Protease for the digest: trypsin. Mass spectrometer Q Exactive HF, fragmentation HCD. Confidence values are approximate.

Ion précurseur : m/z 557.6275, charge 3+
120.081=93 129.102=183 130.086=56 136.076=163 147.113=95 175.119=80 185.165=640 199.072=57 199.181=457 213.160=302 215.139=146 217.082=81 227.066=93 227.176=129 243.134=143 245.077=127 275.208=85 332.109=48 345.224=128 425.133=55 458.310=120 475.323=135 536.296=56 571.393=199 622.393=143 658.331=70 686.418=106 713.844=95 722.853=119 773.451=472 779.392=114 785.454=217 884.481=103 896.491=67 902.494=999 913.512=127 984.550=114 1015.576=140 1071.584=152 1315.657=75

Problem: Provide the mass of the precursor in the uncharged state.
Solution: 1669.861 Da, the result of (m/z minus 1.00728) times 3.

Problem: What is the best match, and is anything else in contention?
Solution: ILEDESAQYFSLKK (near certain, 99%)

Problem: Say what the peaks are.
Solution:
199.181 a2
785.454 y6
129.102 y1-H2O
136.076 Imm-Y
1071.584 y9
622.393 y5
475.323 y4
227.176 b2
913.512 y7
722.853 y12^2
779.392 y13^2
984.550 y8
147.113 y1
713.844 y12-H2O^2
120.081 Imm-F
275.208 y2
1315.657 y11
658.331 y11^2
896.491 y7-NH3
536.296 y9^2
130.086 y1-NH3
332.109 internal-DES
Apparently also in the isolation window: VLESDLIAVR, 2+, precursor 557.83. Ions: y1 175.119, b2 213.160, y3 345.224, y4 458.310, y5 571.393, y6 686.418, y7 773.451, y8 902.494, y9 1015.576